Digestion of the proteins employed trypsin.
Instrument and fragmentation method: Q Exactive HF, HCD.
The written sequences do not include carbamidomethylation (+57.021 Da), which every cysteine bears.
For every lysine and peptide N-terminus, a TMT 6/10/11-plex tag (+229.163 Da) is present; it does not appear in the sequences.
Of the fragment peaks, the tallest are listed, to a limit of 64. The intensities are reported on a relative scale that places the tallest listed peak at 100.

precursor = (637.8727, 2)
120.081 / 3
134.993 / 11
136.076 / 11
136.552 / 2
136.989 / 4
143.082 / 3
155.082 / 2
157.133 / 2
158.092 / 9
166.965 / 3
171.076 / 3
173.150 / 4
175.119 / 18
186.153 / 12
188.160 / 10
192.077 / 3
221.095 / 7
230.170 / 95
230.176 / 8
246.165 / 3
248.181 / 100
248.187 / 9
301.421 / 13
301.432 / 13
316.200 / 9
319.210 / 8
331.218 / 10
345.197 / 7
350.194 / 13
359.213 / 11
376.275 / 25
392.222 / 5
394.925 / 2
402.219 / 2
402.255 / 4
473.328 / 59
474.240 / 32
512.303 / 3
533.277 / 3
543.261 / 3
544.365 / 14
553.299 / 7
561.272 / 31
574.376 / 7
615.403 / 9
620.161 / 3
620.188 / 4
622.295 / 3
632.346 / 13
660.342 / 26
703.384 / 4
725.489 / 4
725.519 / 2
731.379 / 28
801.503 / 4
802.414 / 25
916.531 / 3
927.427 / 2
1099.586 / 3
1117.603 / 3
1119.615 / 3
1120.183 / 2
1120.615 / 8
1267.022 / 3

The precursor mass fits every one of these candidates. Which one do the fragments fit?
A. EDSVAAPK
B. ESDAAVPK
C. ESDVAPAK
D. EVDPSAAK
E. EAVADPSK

A, sequence EDSVAAPK. b and y ions that find a matching peak: 12 for A, 6 for B, 8 for C, 3 for D and 3 for E.

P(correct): 0.99
Explained peaks:
  230.170 intact tag
  331.218 a(1)
  359.213 b(1)
  376.275 y(1)
  473.328 y(2)
  474.240 b(2)
  533.277 a(3)
  543.261 b(3)-H2O
  544.365 y(3)
  561.272 b(3)
  615.403 y(4)
  632.346 a(4)
  660.342 b(4)
  703.384 a(5)
  731.379 b(5)
  801.503 y(6)
  802.414 b(6)
  916.531 y(7)